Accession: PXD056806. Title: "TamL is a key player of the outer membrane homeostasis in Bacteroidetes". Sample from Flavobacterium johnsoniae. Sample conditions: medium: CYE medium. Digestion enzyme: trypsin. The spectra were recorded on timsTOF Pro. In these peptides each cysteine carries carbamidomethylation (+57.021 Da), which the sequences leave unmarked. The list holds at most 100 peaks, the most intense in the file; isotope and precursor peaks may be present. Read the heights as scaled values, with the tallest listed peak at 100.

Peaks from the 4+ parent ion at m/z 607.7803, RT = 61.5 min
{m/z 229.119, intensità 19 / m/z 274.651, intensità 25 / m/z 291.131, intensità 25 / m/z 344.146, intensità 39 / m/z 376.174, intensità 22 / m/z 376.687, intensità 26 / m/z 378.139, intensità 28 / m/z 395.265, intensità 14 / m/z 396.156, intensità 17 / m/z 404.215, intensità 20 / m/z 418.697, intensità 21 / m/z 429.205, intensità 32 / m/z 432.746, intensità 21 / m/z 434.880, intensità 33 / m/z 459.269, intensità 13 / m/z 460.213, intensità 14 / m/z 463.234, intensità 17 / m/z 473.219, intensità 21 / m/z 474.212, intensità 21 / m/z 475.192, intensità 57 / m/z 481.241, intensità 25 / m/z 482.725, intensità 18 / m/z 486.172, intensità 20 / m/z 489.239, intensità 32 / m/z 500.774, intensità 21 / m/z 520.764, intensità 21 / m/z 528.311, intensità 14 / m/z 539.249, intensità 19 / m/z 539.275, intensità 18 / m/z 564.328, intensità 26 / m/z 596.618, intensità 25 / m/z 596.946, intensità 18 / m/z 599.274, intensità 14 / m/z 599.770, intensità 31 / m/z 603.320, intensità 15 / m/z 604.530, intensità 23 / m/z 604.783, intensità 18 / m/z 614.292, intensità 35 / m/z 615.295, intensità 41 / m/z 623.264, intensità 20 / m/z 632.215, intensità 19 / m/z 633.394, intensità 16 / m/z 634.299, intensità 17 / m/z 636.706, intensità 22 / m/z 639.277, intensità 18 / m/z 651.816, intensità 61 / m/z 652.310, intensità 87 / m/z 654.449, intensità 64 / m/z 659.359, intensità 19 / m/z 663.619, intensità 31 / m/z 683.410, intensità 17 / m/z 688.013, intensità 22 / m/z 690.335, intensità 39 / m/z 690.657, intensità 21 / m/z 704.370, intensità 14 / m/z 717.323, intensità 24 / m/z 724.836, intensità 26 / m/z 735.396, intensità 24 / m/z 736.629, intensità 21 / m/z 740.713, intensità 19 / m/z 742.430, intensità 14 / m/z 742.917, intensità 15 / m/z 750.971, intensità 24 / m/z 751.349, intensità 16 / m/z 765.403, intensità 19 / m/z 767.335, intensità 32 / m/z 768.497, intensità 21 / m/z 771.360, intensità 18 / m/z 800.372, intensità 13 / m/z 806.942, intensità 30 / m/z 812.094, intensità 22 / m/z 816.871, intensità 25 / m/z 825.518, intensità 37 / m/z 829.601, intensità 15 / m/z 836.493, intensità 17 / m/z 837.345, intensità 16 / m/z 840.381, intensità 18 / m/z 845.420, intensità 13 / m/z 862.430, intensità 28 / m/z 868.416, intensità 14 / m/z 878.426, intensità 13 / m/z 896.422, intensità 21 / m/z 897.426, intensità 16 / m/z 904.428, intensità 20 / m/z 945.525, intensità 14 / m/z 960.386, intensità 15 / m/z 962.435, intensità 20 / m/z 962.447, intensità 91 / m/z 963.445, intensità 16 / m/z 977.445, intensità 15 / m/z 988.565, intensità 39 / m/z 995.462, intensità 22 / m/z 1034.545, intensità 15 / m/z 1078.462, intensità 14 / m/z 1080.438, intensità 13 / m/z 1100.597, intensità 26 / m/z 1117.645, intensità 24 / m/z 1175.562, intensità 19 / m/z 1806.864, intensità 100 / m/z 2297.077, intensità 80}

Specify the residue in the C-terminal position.
R, arginine.

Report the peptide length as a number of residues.
The peptide is 19 residues long.

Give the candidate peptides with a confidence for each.
  MDLDFKFNDPKDPNHFYER 99%

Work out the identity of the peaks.
y4+	614.292
y5+	751.349
y5++	376.174
y7+	962.447
y8++	539.249
y10++	651.816
y10+++	434.880
y11+++	473.219
y14+	1806.864
y16+++	690.335
y18+	2297.077
b4+	475.192
b12-H2O++	724.836
internal DLD	344.146
y7+ iso1	963.445

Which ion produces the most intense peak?
The ion y14+ gives the peak at m/z 1806.864; it corresponds to the last 14 residues (KFNDPKDPNHFYER), charge 1+.

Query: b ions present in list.
b4.

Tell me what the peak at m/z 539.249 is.
At m/z 539.249 the ion is y8++, which denotes the last 8 residues (DPNHFYER), charge 2+.